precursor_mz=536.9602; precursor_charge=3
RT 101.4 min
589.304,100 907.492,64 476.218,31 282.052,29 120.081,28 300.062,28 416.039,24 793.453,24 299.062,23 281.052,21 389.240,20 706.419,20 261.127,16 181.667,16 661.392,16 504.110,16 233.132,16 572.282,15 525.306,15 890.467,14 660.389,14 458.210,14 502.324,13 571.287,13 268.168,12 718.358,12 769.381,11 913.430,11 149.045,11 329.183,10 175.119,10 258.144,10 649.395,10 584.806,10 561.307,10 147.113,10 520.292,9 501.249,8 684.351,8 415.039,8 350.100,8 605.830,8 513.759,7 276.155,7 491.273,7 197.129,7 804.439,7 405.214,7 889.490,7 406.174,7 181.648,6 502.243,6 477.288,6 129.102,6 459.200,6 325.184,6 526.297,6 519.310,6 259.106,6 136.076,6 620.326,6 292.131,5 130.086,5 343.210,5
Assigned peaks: immonium F = 120.081; y1-H2O = 129.102; y1-NH3 = 130.086; y1 = 147.113; b2-CH4SO = 197.129; a2 = 233.132; y2-H2O = 258.144; internal NSG = 259.106; b2 = 261.127; y2 = 276.155; internal SGF = 292.131; internal LTN = 329.183; y3 = 389.240; internal SGFI = 405.214; internal NSGF = 406.174; b4-H2O = 458.210; b4 = 476.218; y4 = 502.324; b5-CH4SO = 525.306; a5 = 561.307; b5-H2O = 571.287; b5-NH3 = 572.282; b5 = 589.304; y5 = 649.395; y6 = 706.419; y7 = 793.453; y8-H2O = 889.490; y8-NH3 = 890.467; y8 = 907.492
Proposed sequence: M[+15.9949]LTNLINSGFILEK
Posterior probability: 0.99
Formula: C72H121N17O22S
Share of listed intensity explained: 56%
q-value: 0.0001
Organism: Mycobacterium tuberculosis
Stretches of unproven order: M1-L2, T3-N4

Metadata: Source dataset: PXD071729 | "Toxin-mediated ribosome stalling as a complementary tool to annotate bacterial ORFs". Sample: Mycobacterium tuberculosis H37Rv. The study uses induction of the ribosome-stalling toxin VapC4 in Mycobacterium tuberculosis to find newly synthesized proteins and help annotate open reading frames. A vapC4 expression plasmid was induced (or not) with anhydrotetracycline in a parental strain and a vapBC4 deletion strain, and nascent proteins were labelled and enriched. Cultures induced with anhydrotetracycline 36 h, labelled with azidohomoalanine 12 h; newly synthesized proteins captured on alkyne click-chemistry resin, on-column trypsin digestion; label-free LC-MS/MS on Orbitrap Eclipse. Digest: trypsin. Mass spectrometer: Orbitrap Eclipse.